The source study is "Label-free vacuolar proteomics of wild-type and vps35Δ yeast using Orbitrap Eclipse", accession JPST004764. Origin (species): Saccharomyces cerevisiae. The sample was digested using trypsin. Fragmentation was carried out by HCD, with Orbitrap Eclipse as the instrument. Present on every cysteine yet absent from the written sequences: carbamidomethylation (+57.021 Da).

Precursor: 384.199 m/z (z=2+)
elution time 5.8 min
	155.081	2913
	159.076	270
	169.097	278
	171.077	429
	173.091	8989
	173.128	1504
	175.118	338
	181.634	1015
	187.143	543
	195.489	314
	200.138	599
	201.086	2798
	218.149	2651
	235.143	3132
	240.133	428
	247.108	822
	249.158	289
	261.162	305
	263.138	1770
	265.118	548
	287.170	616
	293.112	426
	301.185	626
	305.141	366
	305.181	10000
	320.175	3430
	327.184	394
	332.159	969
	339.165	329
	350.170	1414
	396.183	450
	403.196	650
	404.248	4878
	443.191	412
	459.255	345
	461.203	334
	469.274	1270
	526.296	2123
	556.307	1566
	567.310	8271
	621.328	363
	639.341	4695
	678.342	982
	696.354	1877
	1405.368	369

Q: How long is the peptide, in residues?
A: Number of residues: 7.

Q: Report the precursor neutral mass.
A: Applying (m/z − 1.00728) × 2 yields 766.383 Da.

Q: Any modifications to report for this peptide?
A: Negative.

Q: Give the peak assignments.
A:
218.149  y2
305.181  y3
404.248  y4
567.310  y5
696.354  y6
201.086  b2
200.138  y2-H2O
287.170  y3-H2O
678.342  y6-H2O
173.091  a2
159.076  int SA
235.143  int YV-CO
263.138  int YV
265.118  int EY-CO
293.112  int EY
332.159  int YVS-H2O
350.170  int YVS

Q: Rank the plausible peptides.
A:
  AEYVSAK 0.99

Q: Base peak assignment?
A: Peak m/z 305.181 -> y3: the last 3 residues (SAK), charge 1+.

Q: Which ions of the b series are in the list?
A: b2.

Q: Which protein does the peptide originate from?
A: Uncharacterized glycosyl hydrolase YBR056W (YBR056W, P38081), residues 472 to 478.

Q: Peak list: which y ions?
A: y2, y3, y4, y5 and y6.